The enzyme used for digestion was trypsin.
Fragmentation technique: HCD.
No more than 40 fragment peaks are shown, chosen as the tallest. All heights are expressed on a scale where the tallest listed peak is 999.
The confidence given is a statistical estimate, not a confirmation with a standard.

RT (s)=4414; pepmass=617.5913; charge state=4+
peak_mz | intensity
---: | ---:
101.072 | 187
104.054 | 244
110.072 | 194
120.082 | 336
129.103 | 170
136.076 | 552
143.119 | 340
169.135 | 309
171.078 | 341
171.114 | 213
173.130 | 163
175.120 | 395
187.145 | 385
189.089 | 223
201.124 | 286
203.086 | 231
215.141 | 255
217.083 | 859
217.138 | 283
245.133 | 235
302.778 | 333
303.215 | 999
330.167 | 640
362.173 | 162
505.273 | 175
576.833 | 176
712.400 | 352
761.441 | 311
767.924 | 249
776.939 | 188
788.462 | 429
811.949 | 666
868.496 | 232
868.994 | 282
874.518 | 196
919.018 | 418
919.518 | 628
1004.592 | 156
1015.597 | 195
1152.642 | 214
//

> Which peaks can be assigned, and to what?
175.120 (y1+), 303.215 (y2+), 505.273 (y4+), 788.462 (y7+), 1015.597 (y9+), 1152.642 (y10+), 576.833 (y10++), 712.400 (y13++), 811.949 (y15++), 868.496 (y16++), 919.018 (y17++), 217.083 (b2+), 330.167 (b3+), 767.924 (y14-NH3++), 189.089 (a2+), 143.119 (internal AV-CO), 171.114 (internal AV), 173.130 (internal VT-CO), 187.145 (internal TL-CO), 201.124 (internal VT), 203.086 (internal MA), 215.141 (internal TL), 217.138 (internal LM-CO), 245.133 (internal LM), 101.072 (Q immonium), 104.054 (M immonium), 110.072 (H immonium), 868.994 (y16++ M+1), 919.518 (y17++ M+1)

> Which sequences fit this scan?
TDLMAVTLAQSLAHNIGIISDKR
Probability correct: 0.99

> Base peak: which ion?
m/z 303.215 = y2+; the last 2 residues (KR), charge 1+.

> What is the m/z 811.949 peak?
m/z 811.949 is due to y15++, that is, the last 15 residues (AQSLAHNIGIISDKR), charge 2+.

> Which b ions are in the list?
b2 and b3.